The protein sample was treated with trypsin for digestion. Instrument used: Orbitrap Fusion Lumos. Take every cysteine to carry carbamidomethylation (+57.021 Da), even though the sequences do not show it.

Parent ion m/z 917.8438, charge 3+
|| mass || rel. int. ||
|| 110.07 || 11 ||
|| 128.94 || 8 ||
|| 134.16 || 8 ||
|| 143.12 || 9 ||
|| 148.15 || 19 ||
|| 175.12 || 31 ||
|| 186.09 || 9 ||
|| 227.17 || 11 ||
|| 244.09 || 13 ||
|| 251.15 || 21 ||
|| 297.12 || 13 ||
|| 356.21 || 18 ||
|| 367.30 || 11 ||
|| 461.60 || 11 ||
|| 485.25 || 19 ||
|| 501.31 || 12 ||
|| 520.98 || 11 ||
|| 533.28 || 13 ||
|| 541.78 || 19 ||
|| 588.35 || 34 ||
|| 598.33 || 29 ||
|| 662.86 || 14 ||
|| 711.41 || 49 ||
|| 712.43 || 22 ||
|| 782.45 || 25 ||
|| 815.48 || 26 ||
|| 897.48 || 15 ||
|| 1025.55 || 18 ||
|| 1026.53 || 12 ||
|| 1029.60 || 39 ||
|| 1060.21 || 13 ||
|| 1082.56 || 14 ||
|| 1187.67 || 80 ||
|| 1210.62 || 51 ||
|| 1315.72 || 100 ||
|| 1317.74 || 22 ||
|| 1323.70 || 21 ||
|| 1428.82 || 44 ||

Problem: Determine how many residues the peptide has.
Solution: Residues: 26.

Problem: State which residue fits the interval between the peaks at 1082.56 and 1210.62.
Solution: The spacing comes out at 128.06. That corresponds to glutamine (Q), residue mass 128.06.

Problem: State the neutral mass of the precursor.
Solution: The neutral mass is 2750.510 Da, from (m/z − 1.00728) × 3.

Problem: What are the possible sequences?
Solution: HLAYLIADQGQLLGAGTLTNLSQVVR
Conf.: confident
Lower-ranked matches: n/a

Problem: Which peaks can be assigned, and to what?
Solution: [(110.07, "imm H"), (175.12, "y1"), (186.09, "internal QG"), (227.17, "internal LI"), (244.09, "internal DQ"), (251.15, "b2"), (356.21, "b6(2+)"), (485.25, "b4"), (501.31, "y4"), (533.28, "b10-17(2+)"), (541.78, "b10(2+)"), (588.35, "y5"), (598.33, "b5"), (711.41, "b6"), (782.45, "b7"), (815.48, "y7"), (897.48, "b8"), (1025.55, "b9"), (1029.60, "y9"), (1082.56, "b10"), (1187.67, "y11"), (1210.62, "b11"), (1315.72, "y13"), (1323.70, "b12"), (1428.82, "y14")]

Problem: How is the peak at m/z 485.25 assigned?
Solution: The annotation at m/z 485.25 is b4, which stands for the first 4 residues (HLAY), charge 1+.

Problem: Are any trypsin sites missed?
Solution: None.

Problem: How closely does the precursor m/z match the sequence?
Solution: The error is +0.6 ppm relative to the theoretical m/z of 917.8432.

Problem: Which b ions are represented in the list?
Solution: b2, b4, b5, b6, b7, b8, b9, b10, b11 and b12.